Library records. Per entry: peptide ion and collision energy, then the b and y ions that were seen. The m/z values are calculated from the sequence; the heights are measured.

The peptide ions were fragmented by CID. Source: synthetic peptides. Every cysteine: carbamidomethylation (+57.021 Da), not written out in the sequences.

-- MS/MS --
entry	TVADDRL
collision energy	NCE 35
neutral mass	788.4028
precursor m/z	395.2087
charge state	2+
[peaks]
201.123/3301 b2
272.160/200 b3
288.203/100 y2
387.187/500 b4
403.230/200 y3
502.214/100 b5
518.257/600 y4
589.294/10000 y5

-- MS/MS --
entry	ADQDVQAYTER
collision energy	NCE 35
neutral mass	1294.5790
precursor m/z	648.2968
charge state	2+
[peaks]
304.162/600 y2
315.130/700 b3
405.209/5400 y3
430.157/2200 b4
433.722/200 y7(2+)
491.235/100 y8(2+)
529.225/4700 b5
555.265/3401 y9(2+)
568.273/3401 y4
612.778/900 y10(2+)
639.310/10000 y5
657.284/400 b6
728.321/1899 b7
767.368/7700 y6
866.437/1801 y7
891.384/3201 b8
981.464/2000 y8
992.432/700 b9
1121.475/300 b10

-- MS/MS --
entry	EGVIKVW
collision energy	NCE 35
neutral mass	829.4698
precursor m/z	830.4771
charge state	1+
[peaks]
286.140/500 b3
399.224/1000 b4
432.261/700 y3
527.319/1200 b5
545.345/600 y4
626.387/10000 b6
644.413/600 y5
701.434/400 y6